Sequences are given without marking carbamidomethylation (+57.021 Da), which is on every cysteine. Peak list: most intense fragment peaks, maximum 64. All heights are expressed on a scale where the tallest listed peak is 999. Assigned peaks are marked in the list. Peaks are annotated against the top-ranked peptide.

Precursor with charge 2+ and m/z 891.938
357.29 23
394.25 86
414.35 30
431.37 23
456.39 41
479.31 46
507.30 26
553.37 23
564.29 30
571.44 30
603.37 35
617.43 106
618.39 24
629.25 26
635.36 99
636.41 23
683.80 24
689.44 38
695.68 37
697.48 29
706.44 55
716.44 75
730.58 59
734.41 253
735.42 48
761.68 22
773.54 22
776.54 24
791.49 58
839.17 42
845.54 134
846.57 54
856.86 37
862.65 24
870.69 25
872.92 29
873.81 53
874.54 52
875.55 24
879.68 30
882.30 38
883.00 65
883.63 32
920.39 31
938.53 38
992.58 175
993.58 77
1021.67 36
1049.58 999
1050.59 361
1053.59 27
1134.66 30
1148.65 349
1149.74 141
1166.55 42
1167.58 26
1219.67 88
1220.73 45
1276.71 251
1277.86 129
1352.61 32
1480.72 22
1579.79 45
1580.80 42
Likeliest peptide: unknown
Measured neutral mass: 1781.861 Da

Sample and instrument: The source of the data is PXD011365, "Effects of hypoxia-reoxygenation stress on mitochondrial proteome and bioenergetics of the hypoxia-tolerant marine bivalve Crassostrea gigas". The analysed material came from Magallana gigas. Cleaved with trypsin. Frag. method: CID. Fragment m/z values are accurate only to about 0.5.